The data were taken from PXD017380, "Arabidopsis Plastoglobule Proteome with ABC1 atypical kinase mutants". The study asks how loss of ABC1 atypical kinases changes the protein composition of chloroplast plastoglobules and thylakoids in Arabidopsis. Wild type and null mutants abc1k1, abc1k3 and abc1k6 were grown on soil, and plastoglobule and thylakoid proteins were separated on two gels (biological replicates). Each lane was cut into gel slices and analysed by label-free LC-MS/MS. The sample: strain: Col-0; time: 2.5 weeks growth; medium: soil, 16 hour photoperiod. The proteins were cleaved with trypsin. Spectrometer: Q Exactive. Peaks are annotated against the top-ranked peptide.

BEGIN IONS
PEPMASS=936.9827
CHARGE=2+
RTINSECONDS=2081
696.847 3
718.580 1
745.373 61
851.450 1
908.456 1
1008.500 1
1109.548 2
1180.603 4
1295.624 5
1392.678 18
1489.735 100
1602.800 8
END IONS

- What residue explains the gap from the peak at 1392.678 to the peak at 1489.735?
  Observed difference: 97.057. Matching residue: proline (P). Residue mass: 97.053.

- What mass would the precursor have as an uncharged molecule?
  Multiplying (m/z − 1.00728) by 2 gives a neutral mass of 1871.951 Da.

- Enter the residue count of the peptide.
  17 amino acid residues.

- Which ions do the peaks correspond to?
  1008.500 [y8], 1109.548 [y9 +T], 1180.603 [y10 +A], 1295.624 [y11 +D], 1392.678 [y12 +P], 696.847 [y12^2+], 1489.735 [y13 +P], 745.373 [y13^2+], 1602.800 [y14 +I], 851.450 [y15^2+ +V]

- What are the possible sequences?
  NGVIPPDATTLNYVENR
Reliability: 0.99

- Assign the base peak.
  Ion: y13. m/z: 1489.735. Corresponds to the last 13 residues (PPDATTLNYVENR), charge 1+.

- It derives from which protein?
  3-isopropylmalate dehydratase large subunit, chloroplastic (IIL1, Q94AR8), residues 301 to 317 (other genes whose proteins hold it: 2).

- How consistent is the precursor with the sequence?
  The error is +7.0 ppm, given a calculated m/z of 936.9761.

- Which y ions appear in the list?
  y8, y9, y10, y11, y12, y13, y14 and y15.